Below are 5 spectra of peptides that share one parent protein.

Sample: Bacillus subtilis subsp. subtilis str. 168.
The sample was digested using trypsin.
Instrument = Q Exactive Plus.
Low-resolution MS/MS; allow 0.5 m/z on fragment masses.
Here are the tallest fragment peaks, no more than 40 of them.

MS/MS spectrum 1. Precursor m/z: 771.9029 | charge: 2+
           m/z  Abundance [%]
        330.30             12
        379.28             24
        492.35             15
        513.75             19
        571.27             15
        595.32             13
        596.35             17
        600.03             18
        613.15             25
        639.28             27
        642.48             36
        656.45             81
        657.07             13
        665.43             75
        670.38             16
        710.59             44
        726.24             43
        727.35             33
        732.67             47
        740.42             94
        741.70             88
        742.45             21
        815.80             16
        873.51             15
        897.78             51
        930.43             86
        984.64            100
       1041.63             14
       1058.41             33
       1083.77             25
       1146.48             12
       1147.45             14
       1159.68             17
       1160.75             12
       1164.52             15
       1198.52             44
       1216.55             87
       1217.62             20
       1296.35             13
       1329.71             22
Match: VNIGTQGYAFIMTK [very high]
Identified fragments:
- 379.28: y3 +MTK
- 492.35: y4 +I
- 639.28: y5 +F
- 710.59: y6 +A
- 873.51: y7 +Y
- 930.43: y8 +G
- 1058.41: y9 +Q
- 1159.68: y10 +T
- 1216.55: y11 +G
- 1329.71: y12 +I
- 665.43: y12++
- 613.15: b6
- 670.38: b7 +G
- 1164.52: b11
- 571.27: y10-H2O++
- 595.32: b6-H2O
- 596.35: b6-NH3
- 1146.48: b11-H2O
- 1147.45: b11-NH3
- 1160.75: y10 isotope
- 1217.62: y11 isotope

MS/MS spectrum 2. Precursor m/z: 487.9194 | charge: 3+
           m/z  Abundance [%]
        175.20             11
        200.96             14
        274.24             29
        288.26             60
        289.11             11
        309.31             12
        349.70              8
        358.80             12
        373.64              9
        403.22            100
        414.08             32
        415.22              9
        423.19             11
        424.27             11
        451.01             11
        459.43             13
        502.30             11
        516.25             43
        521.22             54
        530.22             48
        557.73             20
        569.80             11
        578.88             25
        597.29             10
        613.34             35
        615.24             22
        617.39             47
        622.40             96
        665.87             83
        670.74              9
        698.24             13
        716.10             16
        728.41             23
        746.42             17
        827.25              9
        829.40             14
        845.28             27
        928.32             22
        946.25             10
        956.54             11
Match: ISEGDLTETIDIR [very high]
Identified fragments:
- 175.20: y1 +R
- 288.26: y2 +I
- 403.22: y3 +D
- 516.25: y4 +I
- 617.39: y5 +T
- 309.31: y5++
- 746.42: y6 +E
- 373.64: y6++
- 200.96: b2 +IS
- 502.30: b5 +EGD
- 615.24: b6 +L
- 716.10: b7 +T
- 358.80: b7++
- 845.28: b8 +E
- 423.19: b8++
- 946.25: b9 +T
- 530.22: b10++ +I
- 622.40: y11-H2O++
- 597.29: b6-H2O
- 698.24: b7-H2O
- 349.70: b7-H2O++
- 414.08: b8-H2O++
- 521.22: b10-H2O++
- 578.88: b11-H2O++

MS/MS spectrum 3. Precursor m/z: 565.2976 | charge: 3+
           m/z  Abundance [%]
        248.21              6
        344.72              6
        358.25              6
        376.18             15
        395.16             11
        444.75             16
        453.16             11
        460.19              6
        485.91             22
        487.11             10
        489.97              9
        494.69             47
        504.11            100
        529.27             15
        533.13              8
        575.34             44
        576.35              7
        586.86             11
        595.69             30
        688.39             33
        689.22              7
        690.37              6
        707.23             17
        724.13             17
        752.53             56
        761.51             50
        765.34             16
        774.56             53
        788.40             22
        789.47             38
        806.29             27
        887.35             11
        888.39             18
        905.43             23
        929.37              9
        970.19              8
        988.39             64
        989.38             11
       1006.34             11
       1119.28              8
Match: TASTNTMVVTIAQQTK [very high]
Identified fragments:
- 248.21: y2 +TK
- 376.18: y3 +Q
- 504.11: y4 +Q
- 575.34: y5 +A
- 688.39: y6 +I
- 344.72: y6++
- 789.47: y7 +T
- 888.39: y8 +V
- 444.75: y8++
- 761.51: y14++
- 707.23: b7
- 806.29: b8 +V
- 905.43: b9 +V
- 453.16: b9++
- 1006.34: b10 +T
- 1119.28: b11 +I
- 595.69: b12++ +A
- 724.13: b14++ +QQ
- 774.56: b15++ +T
- 358.25: y3-H2O
- 752.53: y14-H2O++
- 887.35: b9-H2O
- 988.39: b10-H2O
- 586.86: b12-H2O++
- 765.34: b15-H2O++
- 494.69: y9++ or b10-H2O++
- 989.38: b10-H2O isotope

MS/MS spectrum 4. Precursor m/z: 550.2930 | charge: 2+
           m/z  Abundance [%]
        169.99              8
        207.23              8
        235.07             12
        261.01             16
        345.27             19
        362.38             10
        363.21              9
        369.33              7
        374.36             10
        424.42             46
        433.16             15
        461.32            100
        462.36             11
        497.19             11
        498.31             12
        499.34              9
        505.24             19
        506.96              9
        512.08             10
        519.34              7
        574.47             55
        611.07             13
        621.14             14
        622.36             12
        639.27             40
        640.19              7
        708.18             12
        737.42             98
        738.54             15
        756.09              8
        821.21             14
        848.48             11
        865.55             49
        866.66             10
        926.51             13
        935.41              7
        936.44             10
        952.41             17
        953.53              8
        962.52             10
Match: FSQYISINK [very high]
Identified fragments:
- 261.01: y2 +NK
- 374.36: y3 +I
- 461.32: y4 +S
- 574.47: y5 +I
- 737.42: y6 +Y
- 369.33: y6++
- 865.55: y7 +Q
- 433.16: y7++
- 952.41: y8 +S
- 235.07: b2 +FS
- 639.27: b5 +QYI
- 848.48: y7-NH3
- 424.42: y7-H2O++
- 345.27: b3-H2O
- 708.18: b6-H2O
- 936.44: b8-NH3
- 207.23: a2
- 462.36: y4 isotope
- 640.19: b5 isotope
- 738.54: y6 isotope
- 866.66: y7 isotope

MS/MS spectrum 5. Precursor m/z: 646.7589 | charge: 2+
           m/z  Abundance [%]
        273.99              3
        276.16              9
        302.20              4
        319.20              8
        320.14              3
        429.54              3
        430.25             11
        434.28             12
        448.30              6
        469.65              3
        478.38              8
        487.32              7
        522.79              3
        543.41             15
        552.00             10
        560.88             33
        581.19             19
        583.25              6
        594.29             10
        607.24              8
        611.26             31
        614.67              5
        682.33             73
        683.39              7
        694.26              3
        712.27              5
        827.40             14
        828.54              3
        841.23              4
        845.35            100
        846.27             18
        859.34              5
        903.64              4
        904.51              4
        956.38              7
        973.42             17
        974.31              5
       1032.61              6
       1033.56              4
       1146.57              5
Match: GDFQYTM[Oxidation]DGDK [very high]
Identified fragments:
- 319.20: y3 +GDK
- 434.28: y4 +D
- 581.19: y5 +M[Oxidation]
- 682.33: y6 +T
- 845.35: y7 +Y
- 973.42: y8 +Q
- 487.32: y8++
- 560.88: y9++ +F
- 320.14: b3 +GDF
- 448.30: b4 +Q
- 611.26: b5 +Y
- 712.27: b6 +T
- 859.34: b7 +M[Oxidation]
- 1146.57: b10 +DGD
- 827.40: y7-H2O
- 478.38: y8-H2O++
- 552.00: y9-H2O++
- 430.25: b4-H2O
- 594.29: b5-NH3
- 694.26: b6-H2O
- 583.25: a5
- 683.39: y6 isotope
- 828.54: y7-H2O isotope
- 846.27: y7 isotope

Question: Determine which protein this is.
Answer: Methyl-accepting chemotaxis protein McpA (mcpA, P39214).

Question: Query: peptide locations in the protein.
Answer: FSQYISINK (98-106), TASTNTMVVTIAQQTK (158-173), VNIGTQGYAFIMTK (195-208), GDFQYTMDGDK (238-248), ISEGDLTETIDIR (319-331).

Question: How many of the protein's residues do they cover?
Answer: Covered: 63 of 661 residues = 10%.